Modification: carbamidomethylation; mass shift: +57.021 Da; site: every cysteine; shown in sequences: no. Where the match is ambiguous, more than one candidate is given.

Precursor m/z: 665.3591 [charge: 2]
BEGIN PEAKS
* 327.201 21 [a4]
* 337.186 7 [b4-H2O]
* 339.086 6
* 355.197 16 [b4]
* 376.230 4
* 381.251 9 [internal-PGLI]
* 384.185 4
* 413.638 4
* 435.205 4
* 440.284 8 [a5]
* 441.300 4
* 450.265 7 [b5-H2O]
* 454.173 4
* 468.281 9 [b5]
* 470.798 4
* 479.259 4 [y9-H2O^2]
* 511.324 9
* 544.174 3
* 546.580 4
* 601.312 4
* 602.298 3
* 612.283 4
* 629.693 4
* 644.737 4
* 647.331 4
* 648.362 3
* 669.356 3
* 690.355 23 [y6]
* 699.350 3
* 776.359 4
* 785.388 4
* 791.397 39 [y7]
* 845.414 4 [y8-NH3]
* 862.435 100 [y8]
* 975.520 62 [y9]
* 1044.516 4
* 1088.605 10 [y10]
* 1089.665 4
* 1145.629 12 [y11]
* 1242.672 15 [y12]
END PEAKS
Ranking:
#1 SPGLIATNSNTVR [0.99]
Modifications: none; Calculated monoisotopic mass: 1328.7048 Da; Precursor mass error: -0.9 ppm; Share of listed intensity explained: 78%; Backbone bonds with an ion: 7 of 12; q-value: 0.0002; Residues the ladder does not order: N8-R13

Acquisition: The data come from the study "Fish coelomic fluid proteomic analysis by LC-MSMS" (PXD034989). Protein cleavage by trypsin. Mass spectrometer used: timsTOF Pro.